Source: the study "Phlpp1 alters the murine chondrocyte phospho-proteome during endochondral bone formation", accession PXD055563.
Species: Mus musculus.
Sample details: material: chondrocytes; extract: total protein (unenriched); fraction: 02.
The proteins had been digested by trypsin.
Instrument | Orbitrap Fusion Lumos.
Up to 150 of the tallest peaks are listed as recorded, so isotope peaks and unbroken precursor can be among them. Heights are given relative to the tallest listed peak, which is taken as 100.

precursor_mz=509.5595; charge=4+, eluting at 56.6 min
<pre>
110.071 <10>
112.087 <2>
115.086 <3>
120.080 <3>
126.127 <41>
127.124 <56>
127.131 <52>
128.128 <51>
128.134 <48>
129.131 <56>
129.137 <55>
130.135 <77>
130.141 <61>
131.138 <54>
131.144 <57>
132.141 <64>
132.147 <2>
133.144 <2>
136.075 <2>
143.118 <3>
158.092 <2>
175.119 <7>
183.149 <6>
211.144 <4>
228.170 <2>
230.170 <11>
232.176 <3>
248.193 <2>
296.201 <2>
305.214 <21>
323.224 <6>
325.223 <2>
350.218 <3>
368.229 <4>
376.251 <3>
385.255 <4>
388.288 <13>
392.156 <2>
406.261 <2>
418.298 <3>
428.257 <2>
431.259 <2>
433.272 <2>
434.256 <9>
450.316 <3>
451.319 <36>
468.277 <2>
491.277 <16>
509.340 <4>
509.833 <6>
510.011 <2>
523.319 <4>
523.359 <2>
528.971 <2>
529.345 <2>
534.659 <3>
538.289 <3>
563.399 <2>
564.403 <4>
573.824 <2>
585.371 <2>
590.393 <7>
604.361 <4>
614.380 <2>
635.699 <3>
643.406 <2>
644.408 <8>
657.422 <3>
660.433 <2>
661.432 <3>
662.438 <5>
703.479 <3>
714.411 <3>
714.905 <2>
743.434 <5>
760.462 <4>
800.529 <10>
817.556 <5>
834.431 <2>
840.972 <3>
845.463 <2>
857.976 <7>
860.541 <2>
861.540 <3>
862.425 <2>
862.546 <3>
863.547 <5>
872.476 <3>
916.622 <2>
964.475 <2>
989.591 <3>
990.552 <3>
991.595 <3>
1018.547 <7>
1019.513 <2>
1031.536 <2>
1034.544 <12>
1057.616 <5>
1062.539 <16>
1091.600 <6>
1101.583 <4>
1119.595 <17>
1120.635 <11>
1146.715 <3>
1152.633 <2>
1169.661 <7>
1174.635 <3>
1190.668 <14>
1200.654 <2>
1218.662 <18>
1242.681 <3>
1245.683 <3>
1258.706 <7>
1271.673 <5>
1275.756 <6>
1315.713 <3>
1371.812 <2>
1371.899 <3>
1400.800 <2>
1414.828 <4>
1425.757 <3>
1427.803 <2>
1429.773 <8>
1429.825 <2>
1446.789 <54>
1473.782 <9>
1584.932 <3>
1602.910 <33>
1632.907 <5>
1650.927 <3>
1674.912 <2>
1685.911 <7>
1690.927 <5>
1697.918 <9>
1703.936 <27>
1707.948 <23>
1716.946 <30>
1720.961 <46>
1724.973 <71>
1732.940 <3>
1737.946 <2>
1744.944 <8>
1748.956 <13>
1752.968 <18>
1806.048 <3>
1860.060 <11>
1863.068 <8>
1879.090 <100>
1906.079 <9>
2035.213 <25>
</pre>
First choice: (+304.21)-EGIREETVPLRK(+304.21)
Probability: 99%
Modifications: a TMTpro tag on the N-terminus and a TMTpro tag on K12
Molecular formula: C77[13C]14H157N21[15N]4O26
Explained intensity: 53%
Protein: Proteasome subunit beta type-1 (Psmb1, O09061)
Protein positions: 228-239
Organism: Mus musculus
Measured neutral mass: 2034.209 Da
Order taken from the database: L10-R11
Explained peaks:
* 451.319 = y1 +K(+304.21)
* 817.556 = y4 +PLR
* 916.622 = y5 +V
* 1146.715 = y7 +ET
* 1275.756 = y8 +E
* 534.659 = y11(3+) +GIR
* 434.256 = b1 +(+304.21)-E
* 491.277 = b2 +G
* 604.361 = b3 +I
* 760.462 = b4 +R
* 1018.547 = b6 +EE
* 1119.595 = b7 +T
* 1218.662 = b8 +V
* 1315.713 = b9 +P
* 528.971 = b11(3+) +LR
* 590.393 = y2-NH3
* 703.479 = y3-NH3
* 800.529 = y4-NH3
* 1414.828 = y9-NH3
* 1584.932 = y11-NH3
* 743.434 = b4-NH3
* 872.476 = b5-NH3
* 1101.583 = b7-H2O
* 1200.654 = b8-H2O
* 406.261 = a1
* 990.552 = a6
* 1091.600 = a7
* 1190.668 = a8
* 2035.213 = p
* 112.087 = imm(R-NH3)
* 305.214 = tag ion
* 126.127 = tag reporter
* 127.124 = tag reporter
* 127.131 = tag reporter
* 128.128 = tag reporter
* 128.134 = tag reporter
* 129.131 = tag reporter
* 129.137 = tag reporter
* 130.135 = tag reporter
* 130.141 = tag reporter
* 131.138 = tag reporter
* 131.144 = tag reporter
* 132.141 = tag reporter
* 132.147 = tag reporter
* 133.144 = tag reporter